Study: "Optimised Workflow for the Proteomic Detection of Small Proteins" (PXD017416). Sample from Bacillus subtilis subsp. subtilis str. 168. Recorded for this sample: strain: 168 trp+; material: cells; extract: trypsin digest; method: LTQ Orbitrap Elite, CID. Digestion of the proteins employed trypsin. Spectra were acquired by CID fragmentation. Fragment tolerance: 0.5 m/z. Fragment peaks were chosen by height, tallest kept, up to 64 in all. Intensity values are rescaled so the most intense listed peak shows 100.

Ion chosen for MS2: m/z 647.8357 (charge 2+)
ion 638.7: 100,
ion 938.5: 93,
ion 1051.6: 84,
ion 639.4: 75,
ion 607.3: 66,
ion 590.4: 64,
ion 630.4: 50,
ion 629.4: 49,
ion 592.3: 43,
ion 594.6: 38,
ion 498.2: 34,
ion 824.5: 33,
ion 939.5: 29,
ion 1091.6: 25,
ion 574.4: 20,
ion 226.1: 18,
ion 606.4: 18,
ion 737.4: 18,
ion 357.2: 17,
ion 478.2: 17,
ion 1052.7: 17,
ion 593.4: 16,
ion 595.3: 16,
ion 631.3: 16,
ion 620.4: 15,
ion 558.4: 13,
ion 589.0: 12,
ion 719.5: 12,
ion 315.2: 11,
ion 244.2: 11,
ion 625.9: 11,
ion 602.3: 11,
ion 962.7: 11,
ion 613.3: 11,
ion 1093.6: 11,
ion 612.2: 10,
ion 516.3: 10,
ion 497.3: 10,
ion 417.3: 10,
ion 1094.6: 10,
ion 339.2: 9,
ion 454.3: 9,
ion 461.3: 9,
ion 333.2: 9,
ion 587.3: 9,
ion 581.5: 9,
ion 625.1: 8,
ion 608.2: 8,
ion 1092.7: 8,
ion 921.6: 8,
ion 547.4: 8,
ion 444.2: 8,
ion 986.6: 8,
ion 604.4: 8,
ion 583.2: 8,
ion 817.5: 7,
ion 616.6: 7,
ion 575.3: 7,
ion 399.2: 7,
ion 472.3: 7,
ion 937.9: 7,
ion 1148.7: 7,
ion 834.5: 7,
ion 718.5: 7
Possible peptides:
#1 DKINSYLQEGK, 99%
Mods: none
Molecular formula: C56H91N15O20
Monoisotopic mass: 1293.6565 Da
Intensity explained: 49%
Backbone bonds with an ion: 10 of 10
Protein: Flagellar protein FliL (fliL, P23452)
Residues: 118-128
Organism: Bacillus subtilis
Precursor neutral mass: 1293.657 Da
Order taken from the database: none
Labelled peaks:
y3: 333.2
y4: 461.3
y5: 574.4
y6: 737.4
y7: 824.5
y8: 938.5
y9: 1051.6
y10++: 590.4
b2: 244.2
b3: 357.2
b5: 558.4
b7: 834.5
b8: 962.7
b9: 1091.6
b10: 1148.7
y3-H2O: 315.2
y4-NH3: 444.2
b2-H2O: 226.1
b3-H2O: 339.2
b4-NH3: 454.3
b7-NH3: 817.5
prec-H2O++: 638.7
y5 isotope: 575.3
y8 isotope: 939.5
y9 isotope: 1052.7
b9 isotope: 1092.7